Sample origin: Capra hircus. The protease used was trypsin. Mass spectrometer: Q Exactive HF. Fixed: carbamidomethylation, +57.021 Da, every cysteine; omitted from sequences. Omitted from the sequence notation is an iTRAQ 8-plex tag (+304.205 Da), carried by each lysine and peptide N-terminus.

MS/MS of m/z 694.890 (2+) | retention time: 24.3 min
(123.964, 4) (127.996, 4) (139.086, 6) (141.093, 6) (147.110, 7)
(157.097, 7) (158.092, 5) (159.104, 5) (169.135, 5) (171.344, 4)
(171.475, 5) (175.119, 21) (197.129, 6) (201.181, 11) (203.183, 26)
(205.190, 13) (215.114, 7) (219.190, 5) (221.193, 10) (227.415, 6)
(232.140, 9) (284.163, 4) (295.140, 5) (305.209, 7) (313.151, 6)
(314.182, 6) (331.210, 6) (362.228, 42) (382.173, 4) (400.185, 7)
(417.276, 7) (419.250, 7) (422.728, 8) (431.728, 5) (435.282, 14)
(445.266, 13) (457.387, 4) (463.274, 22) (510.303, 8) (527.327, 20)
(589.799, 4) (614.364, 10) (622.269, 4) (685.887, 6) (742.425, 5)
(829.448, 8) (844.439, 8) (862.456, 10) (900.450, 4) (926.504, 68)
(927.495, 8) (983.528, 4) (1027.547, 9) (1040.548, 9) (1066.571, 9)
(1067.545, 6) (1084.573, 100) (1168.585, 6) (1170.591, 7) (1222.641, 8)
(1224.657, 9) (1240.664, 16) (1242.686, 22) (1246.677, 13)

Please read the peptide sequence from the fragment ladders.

The precursor at m/z 694.890, charge 2+, has a neutral mass of 1387.765 Da.

y fragments, read from the C-terminus, starting with one water and one proton (19.018):
y1 175.119: +156.101 = R
y2 232.140: +57.021 = G
y3 331.210: +99.070 = V
y5 527.327: +196.117 = a gap that fits P + V (order open)
y6 614.364: +87.037 = S
y7 742.425: +128.061 = Q
y8 829.448: +87.023 = S
y9 926.504: +97.056 = P
y10 1027.547: +101.043 = T
What is left from the last y ion to MH+: 361.23 = G with the terminal +304.21

b ions in order from the N-terminus, measured from a proton (1.007):
b1 362.228: +361.221 = G with the terminal +304.21
b2 463.274: +101.046 = T
b(n) 862.456: +399.182 = a gap, left open

Together the steps give GTPSQS(196.117 Da)VGR, with each open stretch written as its mass.

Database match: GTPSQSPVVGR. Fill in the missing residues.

PV weighs 196.121, for the gap of 196.117.
Total: 1387.773 Da calculated, 1387.765 Da from the precursor.

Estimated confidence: very high, 99%
Fragment matches:
mz,ion
157.097,VG internal
158.092,y1-NH3
169.135,PV-CO internal
175.119,y1
197.129,PV internal
215.114,y2-NH3
232.140,y2
295.140,PSQ-H2O internal
313.151,PSQ internal
314.182,y3-NH3
331.210,y3
362.228,b1
400.185,PSQS internal
435.282,a2
445.266,b2-H2O
463.274,b2
510.303,y5-NH3
527.327,y5
614.364,y6
685.887,precursor-H2O^2
742.425,y7
829.448,y8
844.439,b6-H2O
862.456,b6
926.504,y9
1027.547,y10
1040.548,b8-H2O